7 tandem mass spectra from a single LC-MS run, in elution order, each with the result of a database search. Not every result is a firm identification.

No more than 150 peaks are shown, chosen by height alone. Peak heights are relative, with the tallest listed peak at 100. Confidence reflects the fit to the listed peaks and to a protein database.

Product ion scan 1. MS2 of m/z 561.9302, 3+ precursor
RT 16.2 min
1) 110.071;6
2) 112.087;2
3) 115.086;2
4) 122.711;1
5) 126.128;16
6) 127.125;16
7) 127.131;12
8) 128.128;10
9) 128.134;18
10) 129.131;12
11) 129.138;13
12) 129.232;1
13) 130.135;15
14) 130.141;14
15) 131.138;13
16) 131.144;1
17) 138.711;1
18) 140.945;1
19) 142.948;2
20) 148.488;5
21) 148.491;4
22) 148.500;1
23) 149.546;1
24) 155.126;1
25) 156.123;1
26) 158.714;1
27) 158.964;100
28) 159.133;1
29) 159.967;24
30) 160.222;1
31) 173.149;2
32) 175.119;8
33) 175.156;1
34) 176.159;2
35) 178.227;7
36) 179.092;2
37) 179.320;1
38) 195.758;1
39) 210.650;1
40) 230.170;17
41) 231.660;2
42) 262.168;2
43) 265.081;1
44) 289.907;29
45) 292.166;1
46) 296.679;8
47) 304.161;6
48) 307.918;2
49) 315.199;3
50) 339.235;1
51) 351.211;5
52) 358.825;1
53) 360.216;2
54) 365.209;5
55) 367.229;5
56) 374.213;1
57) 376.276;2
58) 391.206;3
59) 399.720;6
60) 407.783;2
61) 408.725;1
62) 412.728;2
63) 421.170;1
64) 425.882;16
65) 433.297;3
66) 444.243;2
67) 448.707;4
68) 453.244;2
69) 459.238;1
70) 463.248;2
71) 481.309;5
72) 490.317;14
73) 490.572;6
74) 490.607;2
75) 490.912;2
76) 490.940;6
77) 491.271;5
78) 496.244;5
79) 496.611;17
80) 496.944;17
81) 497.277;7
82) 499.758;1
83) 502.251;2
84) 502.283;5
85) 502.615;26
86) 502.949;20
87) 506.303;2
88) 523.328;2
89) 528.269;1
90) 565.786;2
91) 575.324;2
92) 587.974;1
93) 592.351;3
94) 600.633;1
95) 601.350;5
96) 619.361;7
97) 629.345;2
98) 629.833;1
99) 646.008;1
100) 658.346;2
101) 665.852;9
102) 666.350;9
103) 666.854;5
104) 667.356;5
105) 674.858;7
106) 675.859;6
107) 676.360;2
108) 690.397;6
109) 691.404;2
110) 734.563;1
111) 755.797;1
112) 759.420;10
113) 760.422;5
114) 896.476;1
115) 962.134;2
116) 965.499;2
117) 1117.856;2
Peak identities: 376.276: y1 +K[TMT6plex]; 433.297: y2 +G; 490.317: y3 +G; 619.361: y4 +E; 690.397: y5 +A; 367.229: b1 +[TMT6plex]-H; 523.328: b2 +R; 262.168: b2^2; 601.350: y4-18; 759.420: y6-98; 896.476: y7-98; 506.303: b2-17; 592.351: b3-98; 296.679: b3-98^2; 365.209: b4-98^2; 448.707: b5-98^2; 339.235: a1; 110.071: H immonium; 112.087: R-17 immonium; 230.170: intact tag; 126.128: reporter ion; 127.125: reporter ion; 127.131: reporter ion; 128.128: reporter ion; 128.134: reporter ion; 129.131: reporter ion; 129.138: reporter ion; 130.135: reporter ion; 130.141: reporter ion; 131.138: reporter ion; 131.144: reporter ion; 691.404: y5 iso1; 760.422: y6-98 iso1
Suggested sequence: [TMT6plex]-HRS[Phospho]HS[Phospho]AEGGK[TMT6plex] 99%
Elemental formula: C58[13C]8H110N20[15N]2O25P2; Theoretical neutral mass: 1682.7697 Da; Explained intensity: 35%; Cleavages seen: 7 of 9

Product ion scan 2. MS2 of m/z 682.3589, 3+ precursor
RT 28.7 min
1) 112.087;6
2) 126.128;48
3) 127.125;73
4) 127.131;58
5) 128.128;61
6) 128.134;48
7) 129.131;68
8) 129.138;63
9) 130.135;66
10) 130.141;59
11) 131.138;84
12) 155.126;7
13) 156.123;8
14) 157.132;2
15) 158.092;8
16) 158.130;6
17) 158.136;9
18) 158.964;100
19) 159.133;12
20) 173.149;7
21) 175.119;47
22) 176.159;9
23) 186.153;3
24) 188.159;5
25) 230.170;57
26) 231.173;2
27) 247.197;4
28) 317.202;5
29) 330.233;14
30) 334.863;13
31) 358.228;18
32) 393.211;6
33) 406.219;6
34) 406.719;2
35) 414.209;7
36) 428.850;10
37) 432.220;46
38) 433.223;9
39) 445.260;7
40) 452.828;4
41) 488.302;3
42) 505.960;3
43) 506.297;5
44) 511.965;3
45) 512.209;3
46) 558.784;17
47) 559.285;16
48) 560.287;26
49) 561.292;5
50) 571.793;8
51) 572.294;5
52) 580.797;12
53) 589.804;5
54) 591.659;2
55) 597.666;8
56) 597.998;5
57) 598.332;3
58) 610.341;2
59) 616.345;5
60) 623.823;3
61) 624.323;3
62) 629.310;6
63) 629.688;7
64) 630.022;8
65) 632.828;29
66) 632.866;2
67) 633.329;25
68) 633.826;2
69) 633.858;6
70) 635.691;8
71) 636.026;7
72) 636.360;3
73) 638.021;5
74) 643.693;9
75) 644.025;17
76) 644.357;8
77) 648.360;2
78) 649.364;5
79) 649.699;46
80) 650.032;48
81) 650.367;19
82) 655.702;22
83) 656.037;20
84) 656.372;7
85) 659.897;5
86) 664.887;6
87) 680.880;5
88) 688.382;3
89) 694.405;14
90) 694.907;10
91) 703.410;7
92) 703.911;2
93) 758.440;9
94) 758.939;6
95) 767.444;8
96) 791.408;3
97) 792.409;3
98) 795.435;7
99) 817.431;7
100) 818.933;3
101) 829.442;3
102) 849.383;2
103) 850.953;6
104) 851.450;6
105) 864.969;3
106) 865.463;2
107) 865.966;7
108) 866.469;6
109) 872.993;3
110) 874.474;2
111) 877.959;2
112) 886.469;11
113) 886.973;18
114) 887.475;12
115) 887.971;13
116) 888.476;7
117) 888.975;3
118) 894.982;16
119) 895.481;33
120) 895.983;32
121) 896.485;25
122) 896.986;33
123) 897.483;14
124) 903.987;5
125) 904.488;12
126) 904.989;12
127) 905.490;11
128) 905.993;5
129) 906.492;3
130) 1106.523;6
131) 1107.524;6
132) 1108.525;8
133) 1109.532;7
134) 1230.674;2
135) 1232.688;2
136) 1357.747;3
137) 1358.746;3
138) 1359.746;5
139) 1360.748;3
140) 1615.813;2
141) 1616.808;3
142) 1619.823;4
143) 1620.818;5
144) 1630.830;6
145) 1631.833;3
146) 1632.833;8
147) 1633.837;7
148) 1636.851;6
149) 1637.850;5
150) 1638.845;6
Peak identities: 175.119: y1 +R; 432.220: y3 +QE; 659.897: y7^2; 358.228: b1 +[TMT6plex]-Q; 445.260: b2 +S; 560.287: b3 +D; 158.092: y1-17; 414.209: y3-18; 694.405: y8-98^2; 795.435: y10-98^2; 629.310: b4-98; 758.440: b8-98^2; 330.233: a1; 649.699: precursor-98^3; 112.087: R-17 immonium; 230.170: intact tag; 126.128: reporter ion; 127.125: reporter ion; 127.131: reporter ion; 128.128: reporter ion; 128.134: reporter ion; 129.131: reporter ion; 129.138: reporter ion; 130.135: reporter ion; 130.141: reporter ion; 131.138: reporter ion; 231.173: intact tag iso1; 433.223: y3 iso1; 561.292: b3 iso1; 650.032: precursor-98^3 iso1; 650.367: precursor-98^3 iso2; 694.907: y8-98^2 iso1; 758.939: b8-98^2 iso1
Suggested sequence: [TMT6plex]-QSDS[Phospho]K[TMT6plex]GK[TMT6plex]DQER 99%
Elemental formula: C73[13C]12H145N21[15N]3O31P; Theoretical neutral mass: 2044.0559 Da; Explained intensity: 52%; Cleavages seen: 6 of 10

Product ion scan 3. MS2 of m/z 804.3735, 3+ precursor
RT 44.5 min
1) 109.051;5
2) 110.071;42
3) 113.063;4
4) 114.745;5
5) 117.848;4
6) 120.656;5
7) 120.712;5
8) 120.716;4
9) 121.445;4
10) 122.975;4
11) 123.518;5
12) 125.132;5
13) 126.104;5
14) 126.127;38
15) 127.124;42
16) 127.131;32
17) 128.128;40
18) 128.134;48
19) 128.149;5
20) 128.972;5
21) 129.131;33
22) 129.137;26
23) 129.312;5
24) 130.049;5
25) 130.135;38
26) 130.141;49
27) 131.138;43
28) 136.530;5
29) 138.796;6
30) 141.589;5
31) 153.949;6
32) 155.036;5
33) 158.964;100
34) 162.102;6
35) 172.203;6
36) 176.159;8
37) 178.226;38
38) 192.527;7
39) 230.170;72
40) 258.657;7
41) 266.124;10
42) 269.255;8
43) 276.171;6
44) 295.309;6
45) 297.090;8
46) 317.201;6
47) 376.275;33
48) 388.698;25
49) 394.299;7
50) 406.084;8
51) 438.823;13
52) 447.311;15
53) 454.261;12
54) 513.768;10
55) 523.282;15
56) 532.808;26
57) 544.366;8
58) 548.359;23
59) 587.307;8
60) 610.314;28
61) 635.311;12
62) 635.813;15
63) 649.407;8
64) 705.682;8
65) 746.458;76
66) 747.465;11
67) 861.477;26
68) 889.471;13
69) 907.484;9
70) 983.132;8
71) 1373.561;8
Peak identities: 376.275: y1 +K[TMT6plex]; 447.311: y2 +A; 548.359: y3 +T; 649.407: y4 +T; 746.458: y5 +P; 317.201: b1 +[TMT6plex]-S; 454.261: b2 +H; 523.282: b3-18; 610.314: b4-98; 110.071: H immonium; 230.170: intact tag; 126.127: reporter ion; 127.124: reporter ion; 127.131: reporter ion; 128.128: reporter ion; 128.134: reporter ion; 129.131: reporter ion; 129.137: reporter ion; 130.135: reporter ion; 130.141: reporter ion; 131.138: reporter ion; 747.465: y5 iso1
Suggested sequence: [TMT6plex]-SHSS[Phospho]PS[Phospho]LHQDEAPTTAK[TMT6plex] 50%; else [TMT6plex]-SHS[Phospho]SPS[Phospho]LHQDEAPTTAK[TMT6plex] 45%
Positional isomers that this scan does not fully resolve.

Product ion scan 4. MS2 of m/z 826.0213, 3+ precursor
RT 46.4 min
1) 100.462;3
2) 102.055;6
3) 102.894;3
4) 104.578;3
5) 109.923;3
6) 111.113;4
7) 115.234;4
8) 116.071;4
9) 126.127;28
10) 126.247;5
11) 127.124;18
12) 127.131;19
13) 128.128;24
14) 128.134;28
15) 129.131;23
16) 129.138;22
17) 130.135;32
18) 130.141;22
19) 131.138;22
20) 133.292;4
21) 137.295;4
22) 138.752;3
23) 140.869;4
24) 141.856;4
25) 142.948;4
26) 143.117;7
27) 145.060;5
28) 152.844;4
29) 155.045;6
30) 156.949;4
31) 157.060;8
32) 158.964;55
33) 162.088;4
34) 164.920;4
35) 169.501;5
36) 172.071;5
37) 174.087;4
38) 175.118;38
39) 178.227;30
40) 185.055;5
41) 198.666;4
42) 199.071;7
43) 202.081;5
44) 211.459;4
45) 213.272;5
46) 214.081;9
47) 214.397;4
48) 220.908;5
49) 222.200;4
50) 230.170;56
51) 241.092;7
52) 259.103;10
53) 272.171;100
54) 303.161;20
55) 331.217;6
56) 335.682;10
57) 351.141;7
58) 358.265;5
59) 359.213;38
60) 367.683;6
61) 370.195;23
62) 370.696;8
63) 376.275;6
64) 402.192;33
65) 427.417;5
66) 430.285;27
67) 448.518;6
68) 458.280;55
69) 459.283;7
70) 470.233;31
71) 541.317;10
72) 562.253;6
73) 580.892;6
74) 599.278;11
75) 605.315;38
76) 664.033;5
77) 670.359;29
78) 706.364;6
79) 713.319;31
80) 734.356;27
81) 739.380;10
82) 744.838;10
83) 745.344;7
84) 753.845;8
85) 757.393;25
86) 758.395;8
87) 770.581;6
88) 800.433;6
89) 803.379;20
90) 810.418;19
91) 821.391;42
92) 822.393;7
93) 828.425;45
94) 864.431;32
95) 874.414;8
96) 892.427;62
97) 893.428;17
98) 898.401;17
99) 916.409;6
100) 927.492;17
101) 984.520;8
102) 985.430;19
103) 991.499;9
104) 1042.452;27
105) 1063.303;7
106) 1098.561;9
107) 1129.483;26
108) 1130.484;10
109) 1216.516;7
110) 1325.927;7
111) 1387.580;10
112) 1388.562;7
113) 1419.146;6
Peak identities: 175.118: y1 +R; 272.171: y2 +P; 359.213: b1 +[TMT6plex]-E; 458.280: b2 +V; 605.315: b3 +M[Oxidation]; 734.356: b4 +E; 821.391: b5 +S; 892.427: b6 +A; 991.499: b7 +V; 470.233: y4-98; 599.278: y5-98; 713.319: y6-98; 898.401: y8-98; 985.430: y9-98; 1042.452: y10-98; 1129.483: y11-98; 1216.516: y12-98; 1387.580: y14-98; 541.317: b3-64; 670.359: b4-64; 757.393: b5-64; 803.379: b5-18; 828.425: b6-64; 874.414: b6-18; 927.492: b7-64; 984.520: b8-64; 1098.561: b9-64; 331.217: a1; 430.285: a2; 706.364: a4; 864.431: a6; 145.060: internal-SG; 172.071: internal-GN; 174.087: internal-NS-28; 202.081: internal-NS; 241.092: internal-GNS-18; 259.103: internal-GNS; 102.055: E immonium; 230.170: intact tag; 126.127: reporter ion; 127.124: reporter ion; 127.131: reporter ion; 128.128: reporter ion; 128.134: reporter ion; 129.131: reporter ion; 129.138: reporter ion; 130.135: reporter ion; 130.141: reporter ion; 131.138: reporter ion; 459.283: b2 iso1; 758.395: b5-64 iso1; 822.393: b5 iso1; 893.428: b6 iso1; 1130.484: y11-98 iso1
Suggested sequence: [TMT6plex]-EVM[Oxidation]ESAVGNSSGSGQNEES[Phospho]PR 99%
Elemental formula: C91[13C]4H156N28[15N]O44PS; Theoretical neutral mass: 2475.0424 Da; Explained intensity: 72%; Cleavages seen: 9 of 20

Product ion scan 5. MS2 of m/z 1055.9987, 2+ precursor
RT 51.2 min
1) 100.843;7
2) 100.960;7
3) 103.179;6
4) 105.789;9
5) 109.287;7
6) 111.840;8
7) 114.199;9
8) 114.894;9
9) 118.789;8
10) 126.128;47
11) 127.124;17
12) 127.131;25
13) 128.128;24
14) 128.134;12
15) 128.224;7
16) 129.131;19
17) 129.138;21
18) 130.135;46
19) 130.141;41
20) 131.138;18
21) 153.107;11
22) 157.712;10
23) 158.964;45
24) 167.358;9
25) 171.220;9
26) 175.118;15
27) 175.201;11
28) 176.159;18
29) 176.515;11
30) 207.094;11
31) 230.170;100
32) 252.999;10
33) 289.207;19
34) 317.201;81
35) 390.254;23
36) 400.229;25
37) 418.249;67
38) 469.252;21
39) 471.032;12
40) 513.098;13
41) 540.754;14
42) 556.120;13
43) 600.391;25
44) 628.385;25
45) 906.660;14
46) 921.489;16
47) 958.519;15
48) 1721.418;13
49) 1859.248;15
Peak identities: 175.118: y1 +R; 400.229: y3 +PQ; 317.201: b1 +[TMT6plex]-S; 418.249: b2 +T; 628.385: b4 +PL; 469.252: y4-98; 289.207: a1; 390.254: a2; 600.391: a4; 230.170: intact tag; 126.128: reporter ion; 127.124: reporter ion; 127.131: reporter ion; 128.128: reporter ion; 128.134: reporter ion; 129.131: reporter ion; 129.138: reporter ion; 130.135: reporter ion; 130.141: reporter ion; 131.138: reporter ion
Suggested sequence: [TMT6plex]-STPLAS[Phospho]PSPSPGRS[Phospho]PQR 40%; else [TMT6plex]-STPLASPSPS[Phospho]PGRS[Phospho]PQR 20%; else [TMT6plex]-STPLASPS[Phospho]PSPGRS[Phospho]PQR 20%; else anything else 20%
Positional isomers that this scan does not fully resolve.

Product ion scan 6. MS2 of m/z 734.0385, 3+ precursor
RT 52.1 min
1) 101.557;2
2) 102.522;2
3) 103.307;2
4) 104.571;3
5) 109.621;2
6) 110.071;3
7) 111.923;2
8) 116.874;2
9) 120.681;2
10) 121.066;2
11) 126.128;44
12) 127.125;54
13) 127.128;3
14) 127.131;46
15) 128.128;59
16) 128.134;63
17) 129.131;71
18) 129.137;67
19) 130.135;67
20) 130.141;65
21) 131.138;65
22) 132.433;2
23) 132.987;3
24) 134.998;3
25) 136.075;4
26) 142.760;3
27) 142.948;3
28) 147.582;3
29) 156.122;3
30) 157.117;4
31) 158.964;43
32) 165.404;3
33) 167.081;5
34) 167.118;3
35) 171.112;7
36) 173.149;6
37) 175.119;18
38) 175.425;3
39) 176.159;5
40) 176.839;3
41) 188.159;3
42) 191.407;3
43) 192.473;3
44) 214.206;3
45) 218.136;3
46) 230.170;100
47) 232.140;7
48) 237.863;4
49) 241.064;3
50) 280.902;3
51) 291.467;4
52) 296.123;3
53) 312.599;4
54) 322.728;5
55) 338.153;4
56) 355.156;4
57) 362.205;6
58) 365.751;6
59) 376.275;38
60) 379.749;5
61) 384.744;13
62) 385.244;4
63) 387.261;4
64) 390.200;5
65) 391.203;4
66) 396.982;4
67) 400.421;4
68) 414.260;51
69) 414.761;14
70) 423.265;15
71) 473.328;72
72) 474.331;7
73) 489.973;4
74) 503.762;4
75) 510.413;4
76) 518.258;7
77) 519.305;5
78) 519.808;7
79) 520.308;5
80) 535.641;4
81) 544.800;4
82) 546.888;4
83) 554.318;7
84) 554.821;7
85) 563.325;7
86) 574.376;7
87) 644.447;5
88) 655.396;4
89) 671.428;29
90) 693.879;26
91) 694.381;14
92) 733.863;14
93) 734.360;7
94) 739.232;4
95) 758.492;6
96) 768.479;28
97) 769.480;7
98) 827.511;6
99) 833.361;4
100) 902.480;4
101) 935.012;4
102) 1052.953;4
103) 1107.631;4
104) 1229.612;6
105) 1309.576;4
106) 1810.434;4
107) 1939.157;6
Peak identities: 376.275: y1 +K[TMT6plex]; 473.328: y2 +P; 574.376: y3 +T; 671.428: y4 +P; 768.479: y5 +P; 384.744: y5^2; 644.447: b2 +[TMT6plex]-K[TMT6plex]G; 322.728: b2^2; 758.492: b3 +N; 379.749: b3^2; 827.511: b4-98; 414.260: b4-98^2; 519.808: b6-98^2; 230.170: intact tag; 126.128: reporter ion; 127.125: reporter ion; 127.128: reporter ion; 127.131: reporter ion; 128.128: reporter ion; 128.134: reporter ion; 129.131: reporter ion; 129.137: reporter ion; 130.135: reporter ion; 130.141: reporter ion; 131.138: reporter ion; 385.244: y5^2 iso1; 414.761: b4-98^2 iso1; 474.331: y2 iso1; 520.308: b6-98^2 iso1; 769.480: y5 iso1
Suggested sequence: [TMT6plex]-K[TMT6plex]GNS[Phospho]PNS[Phospho]EPPTPK[TMT6plex] 99%
Elemental formula: C81[13C]12H155N20[15N]3O33P2; Theoretical neutral mass: 2199.0947 Da; Explained intensity: 71%; Cleavages seen: 7 of 12

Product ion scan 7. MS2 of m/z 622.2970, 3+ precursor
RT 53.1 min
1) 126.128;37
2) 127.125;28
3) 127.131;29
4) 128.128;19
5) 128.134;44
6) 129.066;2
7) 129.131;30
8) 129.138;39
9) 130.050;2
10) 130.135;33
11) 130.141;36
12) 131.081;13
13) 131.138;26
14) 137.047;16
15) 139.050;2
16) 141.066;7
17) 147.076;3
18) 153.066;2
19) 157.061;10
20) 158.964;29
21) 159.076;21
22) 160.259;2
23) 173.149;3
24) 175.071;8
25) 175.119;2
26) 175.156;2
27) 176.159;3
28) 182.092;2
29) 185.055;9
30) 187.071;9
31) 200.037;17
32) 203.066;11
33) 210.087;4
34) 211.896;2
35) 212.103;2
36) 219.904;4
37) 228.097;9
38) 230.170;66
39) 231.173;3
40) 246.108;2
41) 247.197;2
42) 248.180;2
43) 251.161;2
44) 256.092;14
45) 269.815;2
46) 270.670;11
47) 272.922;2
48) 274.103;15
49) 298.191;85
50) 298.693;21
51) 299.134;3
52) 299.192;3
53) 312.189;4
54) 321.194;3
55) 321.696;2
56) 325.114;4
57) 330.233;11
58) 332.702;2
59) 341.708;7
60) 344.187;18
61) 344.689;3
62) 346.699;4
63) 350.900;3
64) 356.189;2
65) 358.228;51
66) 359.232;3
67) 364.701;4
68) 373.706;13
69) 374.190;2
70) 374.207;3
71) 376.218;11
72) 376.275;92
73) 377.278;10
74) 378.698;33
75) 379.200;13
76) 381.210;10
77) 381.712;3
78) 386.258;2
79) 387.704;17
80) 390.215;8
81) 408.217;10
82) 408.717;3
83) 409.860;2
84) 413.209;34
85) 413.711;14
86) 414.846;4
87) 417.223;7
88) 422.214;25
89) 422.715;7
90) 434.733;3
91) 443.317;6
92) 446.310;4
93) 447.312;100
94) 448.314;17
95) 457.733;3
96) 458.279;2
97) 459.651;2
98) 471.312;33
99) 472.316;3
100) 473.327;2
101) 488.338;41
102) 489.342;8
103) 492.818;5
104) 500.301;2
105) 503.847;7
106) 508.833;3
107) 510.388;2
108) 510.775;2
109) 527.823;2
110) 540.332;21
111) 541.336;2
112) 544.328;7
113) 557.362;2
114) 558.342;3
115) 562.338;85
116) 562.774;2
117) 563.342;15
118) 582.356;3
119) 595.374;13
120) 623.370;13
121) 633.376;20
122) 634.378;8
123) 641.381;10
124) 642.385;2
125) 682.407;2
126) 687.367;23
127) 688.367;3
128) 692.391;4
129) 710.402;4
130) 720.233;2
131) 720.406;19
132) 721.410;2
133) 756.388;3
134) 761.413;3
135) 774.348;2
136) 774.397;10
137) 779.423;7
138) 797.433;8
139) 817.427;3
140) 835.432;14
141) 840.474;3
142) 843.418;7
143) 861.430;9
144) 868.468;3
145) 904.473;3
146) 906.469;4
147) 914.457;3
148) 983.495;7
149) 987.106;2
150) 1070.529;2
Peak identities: 376.275: y1 +K[TMT6plex]; 447.312: y2 +A; 562.338: y3 +D; 633.376: y4 +A; 720.406: y5 +S; 835.432: y6 +D; 906.469: y7 +A; 409.860: y10^3 +M[Oxidation]SS; 358.228: b1 +[TMT6plex]-Q; 471.312: b2 +L; 544.328: y3-18; 817.427: y6-18; 540.332: b3-98; 687.367: b4-98; 774.397: b5-98; 861.430: b6-98; 330.233: a1; 443.317: a2; 228.097: internal-SSA-18; 246.108: internal-SSA; 256.092: internal-SAD-18; 274.103: internal-SAD; 230.170: intact tag; 126.128: reporter ion; 127.125: reporter ion; 127.131: reporter ion; 128.128: reporter ion; 128.134: reporter ion; 129.131: reporter ion; 129.138: reporter ion; 130.135: reporter ion; 130.141: reporter ion; 131.138: reporter ion; 231.173: intact tag iso1; 359.232: b1 iso1; 377.278: y1 iso1; 448.314: y2 iso1; 472.316: b2 iso1; 541.336: b3-98 iso1; 563.342: y3 iso1; 634.378: y4 iso1; 688.367: b4-98 iso1; 721.410: y5 iso1
Suggested sequence: [TMT6plex]-QLS[Phospho]M[Oxidation]SSADSADAK[TMT6plex] 95%
Elemental formula: C67[13C]8H128N17[15N]2O31PS; Theoretical neutral mass: 1863.8691 Da; Explained intensity: 56%; Cleavages seen: 10 of 12

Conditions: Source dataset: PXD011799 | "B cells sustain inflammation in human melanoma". The biological material was derived from Homo sapiens. The sample: material: EBV-immortalized B cells (peripheral blood and tumor-associated); extract: TiO2 phosphopeptide enrichment; fraction: 9. Protein cleavage by trypsin. Acquisition: HCD on Orbitrap Fusion Lumos.